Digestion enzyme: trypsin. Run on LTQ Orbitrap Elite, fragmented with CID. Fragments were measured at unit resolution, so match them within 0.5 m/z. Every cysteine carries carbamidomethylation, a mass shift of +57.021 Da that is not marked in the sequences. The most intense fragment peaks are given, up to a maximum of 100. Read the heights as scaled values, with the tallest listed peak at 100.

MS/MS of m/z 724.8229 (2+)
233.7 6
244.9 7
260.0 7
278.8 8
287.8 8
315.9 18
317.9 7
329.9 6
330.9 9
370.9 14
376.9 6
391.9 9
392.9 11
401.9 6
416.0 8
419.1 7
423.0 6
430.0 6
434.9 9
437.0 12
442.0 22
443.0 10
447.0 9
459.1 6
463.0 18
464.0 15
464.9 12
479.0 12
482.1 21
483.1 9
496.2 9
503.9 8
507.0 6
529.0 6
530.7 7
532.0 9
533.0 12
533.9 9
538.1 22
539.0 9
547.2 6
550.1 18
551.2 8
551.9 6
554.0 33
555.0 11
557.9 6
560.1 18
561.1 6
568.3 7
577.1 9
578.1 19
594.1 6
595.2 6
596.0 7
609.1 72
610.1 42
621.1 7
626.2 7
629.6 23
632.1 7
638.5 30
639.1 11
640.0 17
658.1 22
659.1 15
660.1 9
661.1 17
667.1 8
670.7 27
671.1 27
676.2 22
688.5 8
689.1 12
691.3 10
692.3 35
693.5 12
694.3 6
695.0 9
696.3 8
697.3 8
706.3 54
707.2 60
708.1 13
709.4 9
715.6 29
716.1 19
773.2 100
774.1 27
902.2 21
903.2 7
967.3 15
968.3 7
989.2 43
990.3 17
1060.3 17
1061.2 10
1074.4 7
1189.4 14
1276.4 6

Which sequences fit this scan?
TASEASEPDADDIK (prob. 0.99)

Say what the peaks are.
676.2 -> y6; 773.2 -> y7; 902.2 -> y8; 989.2 -> y9; 1060.3 -> y10; 530.7 -> y10²⁺; 1189.4 -> y11; 595.2 -> y11²⁺; 1276.4 -> y12; 638.5 -> y12²⁺; 260.0 -> b3; 547.2 -> b6; 1074.4 -> b11; 442.0 -> b5-H2O; 529.0 -> b6-H2O; 658.1 -> b7-H2O; 715.6 -> prec-H2O²⁺; 774.1 -> y7+i; 903.2 -> y8+i; 990.3 -> y9+i; 1061.2 -> y10+i

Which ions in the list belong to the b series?
b3, b6 and b11.